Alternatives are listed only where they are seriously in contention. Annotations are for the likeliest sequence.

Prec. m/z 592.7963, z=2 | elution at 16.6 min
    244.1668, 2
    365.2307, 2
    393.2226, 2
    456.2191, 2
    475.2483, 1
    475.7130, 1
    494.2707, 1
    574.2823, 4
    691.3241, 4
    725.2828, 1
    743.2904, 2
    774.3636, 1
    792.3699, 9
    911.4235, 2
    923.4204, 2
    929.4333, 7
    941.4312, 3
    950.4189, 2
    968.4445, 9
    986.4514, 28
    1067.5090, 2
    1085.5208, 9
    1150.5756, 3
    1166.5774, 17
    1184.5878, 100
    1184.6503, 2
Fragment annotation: 1184.5878 -> prec; 986.4514 -> y10; 1085.5208 -> y11; 792.3699 -> y8; 968.4445 -> y10-H2O; 929.4333 -> y9; 691.3241 -> y7; 941.4312 -> b10; 365.2307 -> a4; 244.1668 -> y2; 393.2226 -> b4; 911.4235 -> y9-H2O; 1067.5090 -> y11-H2O; 923.4204 -> b10-H2O; 456.2191 -> y9-H2O++; 475.2483 -> y5; 494.2707 -> b5; 774.3636 -> y8-H2O
Call: VVGHTDTSGSPK 0.99
PTMs: none
Calculated monoisotopic mass: 1183.5833 Da
Mass error: -4.4 ppm
Cleavages seen: 7 of 11
Species: Caulobacter vibrioides
Neutral mass: 1183.578 Da
Specificity: one end was not made by the enzyme
Order not fixed by the main ion series: D6-T7, S8-S10, P11-K12

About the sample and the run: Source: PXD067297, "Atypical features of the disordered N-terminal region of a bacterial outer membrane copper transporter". This one is from Caulobacter vibrioides NA1000. Conditions of this sample: strain: NA1000; medium: PYE. enzyme=trypsin. The mass spectrometer was timsTOF Pro.